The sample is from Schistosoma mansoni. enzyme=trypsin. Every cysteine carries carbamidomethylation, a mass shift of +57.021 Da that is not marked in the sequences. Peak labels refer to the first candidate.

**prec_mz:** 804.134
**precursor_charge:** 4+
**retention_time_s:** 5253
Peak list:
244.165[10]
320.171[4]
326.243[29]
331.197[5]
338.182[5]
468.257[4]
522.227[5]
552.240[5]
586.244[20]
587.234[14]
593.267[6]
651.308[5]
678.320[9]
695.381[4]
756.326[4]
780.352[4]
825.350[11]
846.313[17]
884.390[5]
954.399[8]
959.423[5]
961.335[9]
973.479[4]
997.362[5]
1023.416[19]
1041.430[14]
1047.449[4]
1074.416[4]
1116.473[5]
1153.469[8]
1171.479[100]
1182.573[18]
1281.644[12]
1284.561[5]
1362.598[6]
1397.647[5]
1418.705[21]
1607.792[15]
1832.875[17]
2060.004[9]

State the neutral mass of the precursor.
Taking the proton mass 1.00728 off the m/z and then multiplying by 4 gives 3212.507 Da.

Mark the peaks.
244.165 is y2+ +PK | 468.257 is y4+ +SH | 695.381 is y6+ +NI | 1182.573 is y10+ | 1281.644 is y11+ +V | 1418.705 is y12+ +H | 1832.875 is y16+ | 973.479 is y17++ +L | 2060.004 is y18+ +N | 338.182 is b3+ +ISH | 678.320 is b6+ +PEN | 825.350 is b7+ +M[+15.9949] | 954.399 is b8+ +E | 1041.430 is b9+ +S | 320.171 is b3-H2O+ | 1023.416 is b9-H2O+

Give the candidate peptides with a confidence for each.
ISHPENM[+15.9949]ESINLGDEIHVEQTENISHPK - almost certain

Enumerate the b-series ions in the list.
b3, b6, b7, b8 and b9.

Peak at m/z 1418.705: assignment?
The peak at m/z 1418.705 belongs to y12+, i.e. the last 12 residues (HVEQTENISHPK), charge 1+.

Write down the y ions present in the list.
y2, y4, y6, y10, y11, y12, y16, y17 and y18.

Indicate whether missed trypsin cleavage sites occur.
No.